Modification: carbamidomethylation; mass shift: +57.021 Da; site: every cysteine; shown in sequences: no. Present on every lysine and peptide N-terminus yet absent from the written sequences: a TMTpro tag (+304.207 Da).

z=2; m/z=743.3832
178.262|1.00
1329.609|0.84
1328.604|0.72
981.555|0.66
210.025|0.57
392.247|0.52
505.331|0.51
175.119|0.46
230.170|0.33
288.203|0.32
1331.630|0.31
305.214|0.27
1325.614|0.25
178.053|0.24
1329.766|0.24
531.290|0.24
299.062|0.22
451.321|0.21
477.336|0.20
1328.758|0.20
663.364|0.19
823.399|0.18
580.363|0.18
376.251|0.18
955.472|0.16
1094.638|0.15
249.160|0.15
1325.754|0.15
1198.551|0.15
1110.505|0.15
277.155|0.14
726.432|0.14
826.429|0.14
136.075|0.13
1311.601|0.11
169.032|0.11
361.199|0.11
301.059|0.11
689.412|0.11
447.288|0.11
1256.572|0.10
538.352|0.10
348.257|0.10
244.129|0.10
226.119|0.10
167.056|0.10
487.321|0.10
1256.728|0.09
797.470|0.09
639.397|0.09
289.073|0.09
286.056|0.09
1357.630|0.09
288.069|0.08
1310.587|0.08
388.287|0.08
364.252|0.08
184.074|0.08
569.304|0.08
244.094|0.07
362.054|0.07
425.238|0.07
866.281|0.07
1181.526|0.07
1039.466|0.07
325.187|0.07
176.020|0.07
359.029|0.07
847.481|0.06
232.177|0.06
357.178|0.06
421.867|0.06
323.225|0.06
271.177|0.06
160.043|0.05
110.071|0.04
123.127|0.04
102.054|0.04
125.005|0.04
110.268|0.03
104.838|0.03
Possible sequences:
1. AASEYENEIR: high
Modified residues: only the fixed ones
Monoisotopic mass: 1484.7432 Da
Matched intensity: 21%
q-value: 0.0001
Protein match: Sarcolemmal membrane-associated protein (Slmap, Q3URD3)
Position in protein: 639-648
Organism: Mus musculus
Assignments: imm E at 102.054, imm Y at 136.075, y1 at 175.119, y2-NH3 at 271.177, y2 at 288.203, tag ion at 305.214, a1 at 348.257, b1 at 376.251, b2 at 447.288, y4 at 531.290, b4 at 663.364, y6 at 823.399, b5 at 826.429, b6 at 955.472, y8 at 1039.466, y9 at 1110.505, b8-NH3 at 1181.526, b8 at 1198.551

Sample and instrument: Sampled organism(s): Mus musculus. The protease here was trypsin. Data were collected with HCD fragmentation on Orbitrap Fusion Lumos.